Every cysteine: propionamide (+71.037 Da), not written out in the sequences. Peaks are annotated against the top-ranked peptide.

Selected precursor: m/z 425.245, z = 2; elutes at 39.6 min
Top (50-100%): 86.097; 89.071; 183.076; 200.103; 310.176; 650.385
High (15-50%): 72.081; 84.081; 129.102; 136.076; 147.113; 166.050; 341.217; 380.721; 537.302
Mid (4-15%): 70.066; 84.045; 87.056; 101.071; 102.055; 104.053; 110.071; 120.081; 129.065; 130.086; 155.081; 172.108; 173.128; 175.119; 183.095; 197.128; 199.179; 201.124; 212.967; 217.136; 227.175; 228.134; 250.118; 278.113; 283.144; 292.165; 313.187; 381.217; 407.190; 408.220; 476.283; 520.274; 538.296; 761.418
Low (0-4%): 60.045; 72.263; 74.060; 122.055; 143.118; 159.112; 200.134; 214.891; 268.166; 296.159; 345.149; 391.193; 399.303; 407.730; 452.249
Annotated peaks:
- 147.11: y1+
- 310.18: y2+
- 537.30: y4+
- 650.39: y5+
- 200.10: b2+
- 313.19: b3+
- 129.10: y1-H2O+
- 130.09: y1-NH3+
- 292.17: y2-H2O+
- 407.19: y3-NH3+
- 520.27: y4-NH3+
- 761.42: y6-NH3+
- 381.22: y6-NH3++
- 183.08: b2-NH3+
- 296.16: b3-NH3+
- 172.11: a2+
- 199.18: internal LL-CO
- 227.18: internal LL
- 228.13: internal LN
- 250.12: internal NY-CO
- 278.11: internal NY
- 341.22: internal LLN
- 84.05: Q-NH3 immonium
- 84.08: K-NH3 immonium
- 86.10: L/I immonium
- 87.06: N immonium
- 101.07: Q immonium
- 136.08: Y immonium
Proposed peptides: {"AQLLNYK": "95%"}
Formula: C39H64N10O11 | Monoisotopic mass: 848.4756 Da | Intensity explained: 65% | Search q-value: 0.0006 | Source protein: Glutamyl aminopeptidase (ENPEP, Q32LQ0) | Protein positions: 669-675 | Protein's organism: Bos taurus

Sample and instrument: The sample material stems from Bos taurus. Sample conditions: strain: German Holstein; material: kidney cortex and medulla; medium: total mixed ration, 15% crude protein. Cleavage enzyme: trypsin. The spectra were recorded on Q Exactive HF.